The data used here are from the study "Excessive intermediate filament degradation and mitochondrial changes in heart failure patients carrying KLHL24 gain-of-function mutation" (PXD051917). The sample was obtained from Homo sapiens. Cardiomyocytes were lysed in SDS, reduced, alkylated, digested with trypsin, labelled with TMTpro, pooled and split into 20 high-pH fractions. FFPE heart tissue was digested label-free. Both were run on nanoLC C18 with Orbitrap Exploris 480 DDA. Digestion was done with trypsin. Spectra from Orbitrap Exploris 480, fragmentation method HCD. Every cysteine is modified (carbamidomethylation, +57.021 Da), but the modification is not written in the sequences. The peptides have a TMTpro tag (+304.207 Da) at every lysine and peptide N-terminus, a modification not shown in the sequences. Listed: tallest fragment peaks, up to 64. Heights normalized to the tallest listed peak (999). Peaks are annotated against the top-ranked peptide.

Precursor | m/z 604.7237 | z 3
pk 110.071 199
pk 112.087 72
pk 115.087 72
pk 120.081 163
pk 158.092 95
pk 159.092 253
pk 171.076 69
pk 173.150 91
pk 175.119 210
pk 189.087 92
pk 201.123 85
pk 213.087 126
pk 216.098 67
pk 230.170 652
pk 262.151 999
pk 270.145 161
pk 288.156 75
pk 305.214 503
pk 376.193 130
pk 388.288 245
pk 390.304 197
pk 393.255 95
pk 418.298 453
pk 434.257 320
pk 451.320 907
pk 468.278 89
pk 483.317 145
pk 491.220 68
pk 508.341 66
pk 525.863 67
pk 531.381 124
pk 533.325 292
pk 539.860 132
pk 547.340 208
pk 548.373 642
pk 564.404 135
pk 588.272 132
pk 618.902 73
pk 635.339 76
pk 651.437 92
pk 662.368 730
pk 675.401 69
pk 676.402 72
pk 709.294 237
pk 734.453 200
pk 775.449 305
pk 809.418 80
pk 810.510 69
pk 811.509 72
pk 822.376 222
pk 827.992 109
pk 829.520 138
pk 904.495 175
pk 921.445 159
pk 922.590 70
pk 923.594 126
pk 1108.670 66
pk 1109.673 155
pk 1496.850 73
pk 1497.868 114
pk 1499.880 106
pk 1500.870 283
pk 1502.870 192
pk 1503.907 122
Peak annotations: 451.320: y1+ | 548.373: y2+ | 305.214: tag ion | 418.298: b1+ | 533.325: b2+ | 159.092: Imm-W | 734.453: y3+ | 390.304: a1+ | 483.317: b3++ | 829.520: y4-H2O+ | 539.860: b4++
First choice: LDKIWPK
Confidence: 0.50
Not ruled out: IDKIWPK (0.50)
Mass alone cannot separate the I and L versions.